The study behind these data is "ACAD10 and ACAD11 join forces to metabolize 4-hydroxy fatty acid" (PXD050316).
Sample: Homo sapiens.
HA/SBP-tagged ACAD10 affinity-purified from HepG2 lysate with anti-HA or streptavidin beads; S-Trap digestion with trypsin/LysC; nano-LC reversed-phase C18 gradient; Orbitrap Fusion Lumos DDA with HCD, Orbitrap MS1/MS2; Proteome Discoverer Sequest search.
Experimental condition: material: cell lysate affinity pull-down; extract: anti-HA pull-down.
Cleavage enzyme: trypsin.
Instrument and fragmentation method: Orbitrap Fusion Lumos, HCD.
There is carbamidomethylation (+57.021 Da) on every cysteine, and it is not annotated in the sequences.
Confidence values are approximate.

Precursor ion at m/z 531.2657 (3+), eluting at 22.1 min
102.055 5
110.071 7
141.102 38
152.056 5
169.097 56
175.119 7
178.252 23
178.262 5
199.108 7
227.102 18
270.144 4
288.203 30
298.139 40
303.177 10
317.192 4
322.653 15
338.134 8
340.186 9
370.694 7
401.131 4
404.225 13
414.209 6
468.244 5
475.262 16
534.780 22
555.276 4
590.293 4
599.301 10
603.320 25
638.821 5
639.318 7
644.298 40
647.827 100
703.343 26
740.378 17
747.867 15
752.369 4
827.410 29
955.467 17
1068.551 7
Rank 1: PAEPELQSHQASAAR
Conf.: 0.99
Also possible: n/a
PTMs: none
Formula: C66H106N22O24
Mass error: +0.1 ppm
Share of listed intensity explained: 78%
Cleavages seen: 13 of 14
Protein: Acyl-CoA dehydrogenase family member 10 (ACAD10, Q6JQN1)
Organism: Homo sapiens
Termini: one end was not made by the enzyme
Order not fixed by the main ion series: none
Annotated peaks: 102.055 is imm(E), 110.071 is imm(H), 141.102 is a2, 169.097 is b2, 175.119 is y1, 199.108 is internal-EP-CO, 227.102 is internal-EP, 270.144 is a3, 298.139 is b3, 317.192 is y3, 340.186 is internal-PEL, 370.694 is y7++, 404.225 is y4, 414.209 is y8++, 468.244 is internal-PELQ, 475.262 is y5, 534.780 is y10++, 555.276 is internal-PELQS, 590.293 is y11-H2O++, 599.301 is y11++, 603.320 is y6, 638.821 is y12-H2O++, 639.318 is y12-NH3++, 647.827 is y12++, 703.343 is y13-H2O++, 740.378 is y7, 747.867 is y14++, 827.410 is y8, 955.467 is y9, 1068.551 is y10